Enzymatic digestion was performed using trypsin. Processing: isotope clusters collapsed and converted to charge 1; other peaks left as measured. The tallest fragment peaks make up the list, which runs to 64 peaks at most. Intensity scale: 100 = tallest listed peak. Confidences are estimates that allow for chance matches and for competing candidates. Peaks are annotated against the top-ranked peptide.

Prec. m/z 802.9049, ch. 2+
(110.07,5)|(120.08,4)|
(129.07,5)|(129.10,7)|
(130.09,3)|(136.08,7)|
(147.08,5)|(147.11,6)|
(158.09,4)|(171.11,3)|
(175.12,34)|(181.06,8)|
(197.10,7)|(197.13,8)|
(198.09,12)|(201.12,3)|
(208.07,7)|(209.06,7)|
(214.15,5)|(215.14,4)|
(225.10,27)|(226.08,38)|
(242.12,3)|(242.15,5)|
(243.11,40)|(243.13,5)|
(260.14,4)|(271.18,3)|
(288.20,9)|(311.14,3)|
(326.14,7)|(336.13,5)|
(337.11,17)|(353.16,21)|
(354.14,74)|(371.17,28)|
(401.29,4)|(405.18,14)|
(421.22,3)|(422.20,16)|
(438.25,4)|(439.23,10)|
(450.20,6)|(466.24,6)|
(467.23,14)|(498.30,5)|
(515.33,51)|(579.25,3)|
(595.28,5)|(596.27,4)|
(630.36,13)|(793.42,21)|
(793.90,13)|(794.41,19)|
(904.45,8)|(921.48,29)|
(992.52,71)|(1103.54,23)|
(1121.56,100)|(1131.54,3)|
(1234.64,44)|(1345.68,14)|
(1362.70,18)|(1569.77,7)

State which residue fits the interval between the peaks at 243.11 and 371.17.
Spacing 128.06 -> glutamine (Q), residue mass 128.06.

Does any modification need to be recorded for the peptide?
None to report.

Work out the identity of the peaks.
y(1) +R = 175.12, y(2) +L = 288.20, y(3) +L = 401.29, y(4) +N = 515.33, y(5) +D = 630.36, y(6) +Y = 793.42, y(7) +Q = 921.48, y(8) +A = 992.52, y(9) +E = 1121.56, y(10) +I = 1234.64, y(11) +Q = 1362.70, b(2) +QN = 243.11, b(3) +Q = 371.17, y(1)-NH3 = 158.09, y(2)-NH3 = 271.18, y(4)-NH3 = 498.30, y(7)-NH3 = 904.45, y(9)-H2O = 1103.54, y(11)-NH3 = 1345.68, b(2)-H2O = 225.10, b(2)-NH3 = 226.08, b(3)-H2O = 353.16, b(3)-NH3 = 354.14, b(4)-H2O = 466.24, b(4)-NH3 = 467.23, b(5)-H2O = 595.28, b(5)-NH3 = 596.27, precursor-H2O 2+ = 793.90, QI-CO internal = 214.15, IE-CO internal = 215.14, QI internal = 242.15, IE internal = 243.13, Y immonium = 136.08

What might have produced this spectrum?
QNQIEAQYDNLLR
Certainty: 0.99
Could also be: none